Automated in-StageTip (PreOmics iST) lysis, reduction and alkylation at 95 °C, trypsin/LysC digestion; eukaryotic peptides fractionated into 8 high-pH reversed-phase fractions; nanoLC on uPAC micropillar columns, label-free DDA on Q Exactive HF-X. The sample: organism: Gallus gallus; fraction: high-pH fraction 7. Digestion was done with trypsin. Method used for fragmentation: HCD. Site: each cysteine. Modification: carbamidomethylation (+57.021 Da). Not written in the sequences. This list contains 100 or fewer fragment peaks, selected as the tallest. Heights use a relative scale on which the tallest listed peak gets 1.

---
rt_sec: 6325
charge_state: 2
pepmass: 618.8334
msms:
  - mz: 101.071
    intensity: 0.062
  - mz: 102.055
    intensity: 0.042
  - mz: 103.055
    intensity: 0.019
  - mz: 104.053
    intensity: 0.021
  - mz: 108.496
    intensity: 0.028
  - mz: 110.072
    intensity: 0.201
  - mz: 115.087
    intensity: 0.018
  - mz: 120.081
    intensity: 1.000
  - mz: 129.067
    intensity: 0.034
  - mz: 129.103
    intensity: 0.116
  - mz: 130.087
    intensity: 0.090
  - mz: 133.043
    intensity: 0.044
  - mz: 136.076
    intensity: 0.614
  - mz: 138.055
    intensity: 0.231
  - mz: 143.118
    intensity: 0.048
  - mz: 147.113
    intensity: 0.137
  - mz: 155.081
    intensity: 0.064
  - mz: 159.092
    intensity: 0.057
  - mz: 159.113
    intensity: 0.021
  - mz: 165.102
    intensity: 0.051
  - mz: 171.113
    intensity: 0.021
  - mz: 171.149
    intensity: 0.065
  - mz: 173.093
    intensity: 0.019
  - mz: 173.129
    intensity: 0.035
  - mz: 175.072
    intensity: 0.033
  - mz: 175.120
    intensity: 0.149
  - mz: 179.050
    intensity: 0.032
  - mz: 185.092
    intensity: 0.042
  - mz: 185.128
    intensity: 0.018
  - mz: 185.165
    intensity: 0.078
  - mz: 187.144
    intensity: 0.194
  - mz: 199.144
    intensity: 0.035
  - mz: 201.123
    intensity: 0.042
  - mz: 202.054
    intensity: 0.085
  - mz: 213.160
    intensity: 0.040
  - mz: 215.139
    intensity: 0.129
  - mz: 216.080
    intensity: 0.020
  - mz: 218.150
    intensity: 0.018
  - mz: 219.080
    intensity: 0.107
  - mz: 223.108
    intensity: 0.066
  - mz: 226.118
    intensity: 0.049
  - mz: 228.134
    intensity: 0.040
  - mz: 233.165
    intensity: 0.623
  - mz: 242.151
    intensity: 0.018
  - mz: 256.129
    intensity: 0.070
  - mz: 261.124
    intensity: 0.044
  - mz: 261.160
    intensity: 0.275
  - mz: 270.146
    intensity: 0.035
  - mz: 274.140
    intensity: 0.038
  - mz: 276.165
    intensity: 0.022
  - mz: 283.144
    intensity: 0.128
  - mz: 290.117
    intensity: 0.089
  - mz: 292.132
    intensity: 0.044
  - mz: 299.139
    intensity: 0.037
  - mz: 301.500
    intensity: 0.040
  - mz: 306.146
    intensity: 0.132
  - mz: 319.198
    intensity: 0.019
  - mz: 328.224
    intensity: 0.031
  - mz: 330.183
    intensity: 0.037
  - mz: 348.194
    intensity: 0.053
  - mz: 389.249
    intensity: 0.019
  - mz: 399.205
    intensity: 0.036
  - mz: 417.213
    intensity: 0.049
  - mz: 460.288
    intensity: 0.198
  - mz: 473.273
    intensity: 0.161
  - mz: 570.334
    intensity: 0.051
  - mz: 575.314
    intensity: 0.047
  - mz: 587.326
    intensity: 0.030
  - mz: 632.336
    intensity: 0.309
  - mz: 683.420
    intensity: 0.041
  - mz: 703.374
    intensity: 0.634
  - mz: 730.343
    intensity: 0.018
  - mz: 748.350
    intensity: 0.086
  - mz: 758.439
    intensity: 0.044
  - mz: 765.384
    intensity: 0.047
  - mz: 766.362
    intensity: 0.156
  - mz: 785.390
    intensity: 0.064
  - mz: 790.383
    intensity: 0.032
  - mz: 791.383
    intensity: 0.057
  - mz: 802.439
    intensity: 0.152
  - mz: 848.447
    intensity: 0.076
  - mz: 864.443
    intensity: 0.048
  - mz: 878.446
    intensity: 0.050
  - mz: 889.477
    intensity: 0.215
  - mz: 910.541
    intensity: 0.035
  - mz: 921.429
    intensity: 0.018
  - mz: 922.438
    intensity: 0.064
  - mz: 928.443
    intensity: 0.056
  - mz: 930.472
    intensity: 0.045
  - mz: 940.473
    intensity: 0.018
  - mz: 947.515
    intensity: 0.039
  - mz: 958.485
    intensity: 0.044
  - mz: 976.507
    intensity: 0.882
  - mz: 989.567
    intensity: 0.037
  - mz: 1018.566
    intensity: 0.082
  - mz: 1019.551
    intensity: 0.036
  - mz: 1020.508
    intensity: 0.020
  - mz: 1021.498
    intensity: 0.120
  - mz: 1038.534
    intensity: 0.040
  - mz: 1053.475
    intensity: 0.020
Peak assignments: imm(F) (120.081), y(10) (976.507), y(7) (703.374), a(2) (233.165), y(6) (632.336), b(2) (261.160), y(9) (889.477), y(4) (460.288), LT-CO internal (187.144), y(8) (802.439), y(1) (175.120), LT internal (215.139), SSV-H2O internal (256.129), AG-CO internal (101.071), b(3) (348.194), b(4)-H2O (417.213), VA-CO internal (143.118), y(5) (575.314), y(10)-H2O (958.485), LS internal (201.123), VAG internal (228.134), SSV internal (274.140), b(3)-H2O (330.183), LS-CO internal (173.129), AG internal (129.067), SS internal (175.072), b(6)-H2O (587.326), y(2) (276.165), VA internal (171.113), y(3) (389.249), AL internal (185.128)
Candidates, best first:
1) FLSSVAGDALTR	very high
Explained intensity: 54%
Cleavages seen: 10 of 11
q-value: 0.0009
Neutral mass: 1235.652 Da
Peptide ends: one end was not made by the enzyme
Order not shown by the fragments: F1-L2